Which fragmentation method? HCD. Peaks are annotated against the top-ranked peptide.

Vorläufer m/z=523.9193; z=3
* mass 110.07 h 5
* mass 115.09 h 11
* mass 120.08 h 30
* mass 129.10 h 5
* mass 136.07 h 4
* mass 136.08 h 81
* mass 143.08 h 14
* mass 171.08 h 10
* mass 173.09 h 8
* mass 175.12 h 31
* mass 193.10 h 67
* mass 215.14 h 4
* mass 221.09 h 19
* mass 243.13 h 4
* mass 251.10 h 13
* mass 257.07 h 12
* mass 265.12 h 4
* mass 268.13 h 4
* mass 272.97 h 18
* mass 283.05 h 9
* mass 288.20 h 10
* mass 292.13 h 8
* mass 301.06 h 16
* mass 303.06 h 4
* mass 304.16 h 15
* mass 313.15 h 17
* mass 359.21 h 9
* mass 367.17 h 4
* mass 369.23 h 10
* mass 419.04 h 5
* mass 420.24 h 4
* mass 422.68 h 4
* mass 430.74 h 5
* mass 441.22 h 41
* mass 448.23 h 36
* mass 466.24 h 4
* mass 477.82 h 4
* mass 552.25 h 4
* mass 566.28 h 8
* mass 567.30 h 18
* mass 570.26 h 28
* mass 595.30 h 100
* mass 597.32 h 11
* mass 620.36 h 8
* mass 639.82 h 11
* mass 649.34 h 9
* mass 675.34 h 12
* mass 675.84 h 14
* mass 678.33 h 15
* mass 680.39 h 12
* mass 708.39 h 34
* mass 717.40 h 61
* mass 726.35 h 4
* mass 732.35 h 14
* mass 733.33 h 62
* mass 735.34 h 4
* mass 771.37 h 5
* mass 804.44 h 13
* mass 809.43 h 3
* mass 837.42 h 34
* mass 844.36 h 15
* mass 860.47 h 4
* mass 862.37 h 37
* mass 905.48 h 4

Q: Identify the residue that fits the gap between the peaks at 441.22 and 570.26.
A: A residue mass of 129.04, that of glutamate (E), matches the observed gap of 129.04.

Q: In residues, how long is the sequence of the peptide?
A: Residue count: 12.

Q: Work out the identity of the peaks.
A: 175.12: y1 +R; 304.16: y2 +E; 441.22: y3 +H; 570.26: y4 +E; 733.33: y5 +Y; 367.17: y5++; 862.37: y6 +E; 448.23: b4; 595.30: b5 +F; 708.39: b6 +I; 837.42: b7 +E; 552.25: y4-H2O; 844.36: y6-H2O; 422.68: y6-H2O++; 420.24: a4; 567.30: a5; 680.39: a6; 809.43: a7; 193.10: GY-CO internal; 215.14: IE-CO internal; 221.09: GY internal; 243.13: IE internal; 292.13: GYA internal; 110.07: Imm-H; 120.08: Imm-F; 136.08: Imm-Y

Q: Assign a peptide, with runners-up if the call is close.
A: RGYAFIEYEHER [firm]

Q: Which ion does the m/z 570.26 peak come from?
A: It is y4 at m/z 570.26: the last 4 residues (EHER), charge 1+.